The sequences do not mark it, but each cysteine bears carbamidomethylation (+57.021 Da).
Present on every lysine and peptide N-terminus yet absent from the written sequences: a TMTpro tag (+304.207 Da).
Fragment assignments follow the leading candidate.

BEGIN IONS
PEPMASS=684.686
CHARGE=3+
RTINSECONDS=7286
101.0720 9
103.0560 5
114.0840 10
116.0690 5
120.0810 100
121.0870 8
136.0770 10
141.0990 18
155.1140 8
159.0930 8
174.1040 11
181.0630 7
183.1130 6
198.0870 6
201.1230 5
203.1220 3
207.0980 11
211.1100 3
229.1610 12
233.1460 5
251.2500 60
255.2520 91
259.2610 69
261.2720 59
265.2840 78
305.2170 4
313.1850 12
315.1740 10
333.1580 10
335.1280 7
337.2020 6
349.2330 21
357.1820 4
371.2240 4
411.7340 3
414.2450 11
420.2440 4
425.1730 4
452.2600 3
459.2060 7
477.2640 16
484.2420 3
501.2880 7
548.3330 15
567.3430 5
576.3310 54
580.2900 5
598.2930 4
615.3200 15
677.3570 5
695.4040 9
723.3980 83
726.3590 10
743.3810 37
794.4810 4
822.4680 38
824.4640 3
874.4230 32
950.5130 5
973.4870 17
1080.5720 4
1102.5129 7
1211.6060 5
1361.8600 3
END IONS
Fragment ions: y4+ at 414.25 | y6+ +NS at 615.32 | y7+ +Q at 743.38 | y8+ +M at 874.42 | y9+ +V at 973.49 | y10+ +E at 1102.51 | b1+ +D at 420.24 | b2+ +G at 477.26 | b3+ +V at 576.33 | b4+ +F at 723.40 | b5+ +V at 822.47 | b6+ +Q at 950.51 | y6-NH3+ at 598.29 | y7-NH3+ at 726.36 | a3+ at 548.33 | a4+ at 695.40 | Imm-Q at 101.07 | Imm-F at 120.08 | tag ion at 305.22
Leading candidate: DGVFVQEVMQNSPAAR
How sure: 99%
Mods: only the fixed ones | Chemical formula: C82[13C]7H143N23[15N]2O28S | Theoretical neutral mass: 2051.0431 Da | Share of listed intensity explained: 43% | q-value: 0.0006 | Specificity: one end was not made by the enzyme | Residues the ladder does not order: N11-S12, P13-R16

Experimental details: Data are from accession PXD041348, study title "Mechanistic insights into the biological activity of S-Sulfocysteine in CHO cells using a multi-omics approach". The sample was prepared from Cricetulus griseus. Sample conditions: run type: fraction series; strain: CHO-K1 GS; material: cells; extract: tryptic peptides, high pH reversed-phase fraction; fraction: fraction 2. Digestion enzyme: trypsin. Instrument of acquisition: timsTOF Pro.